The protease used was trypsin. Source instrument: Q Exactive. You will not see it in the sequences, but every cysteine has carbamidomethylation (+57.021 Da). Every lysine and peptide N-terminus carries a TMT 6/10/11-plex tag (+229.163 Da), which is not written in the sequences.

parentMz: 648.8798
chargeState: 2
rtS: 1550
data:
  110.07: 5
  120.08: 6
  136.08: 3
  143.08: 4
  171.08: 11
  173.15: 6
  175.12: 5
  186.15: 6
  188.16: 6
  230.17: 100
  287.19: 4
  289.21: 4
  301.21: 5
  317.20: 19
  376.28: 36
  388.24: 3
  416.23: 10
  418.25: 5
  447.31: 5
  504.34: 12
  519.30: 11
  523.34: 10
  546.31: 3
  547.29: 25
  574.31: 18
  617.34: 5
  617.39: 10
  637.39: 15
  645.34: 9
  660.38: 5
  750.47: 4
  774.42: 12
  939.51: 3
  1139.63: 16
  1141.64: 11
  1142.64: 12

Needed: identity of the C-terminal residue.
Lysine, i.e. K.

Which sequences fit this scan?
STEINFK (confidence 99%)

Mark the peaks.
376.28 -> y1+, 523.34 -> y2+, 637.39 -> y3+, 750.47 -> y4+, 317.20 -> b1+, 418.25 -> b2+, 547.29 -> b3+, 660.38 -> b4+, 774.42 -> b5+, 289.21 -> a1+, 519.30 -> a3+, 120.08 -> Imm-F, 230.17 -> tag ion

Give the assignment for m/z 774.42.
The peak at m/z 774.42 is b5+: the first 5 residues (STEIN), charge 1+.

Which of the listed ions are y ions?
y1, y2, y3 and y4.

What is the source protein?
LOW QUALITY PROTEIN: fatty acid-binding protein, heart-like (LOC108182833, A0AC58J2X3), residues 60 to 66 (not unique: other genes encoding it, 1).

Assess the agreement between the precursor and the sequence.
Expected m/z 648.8818; deviation -3.1 ppm.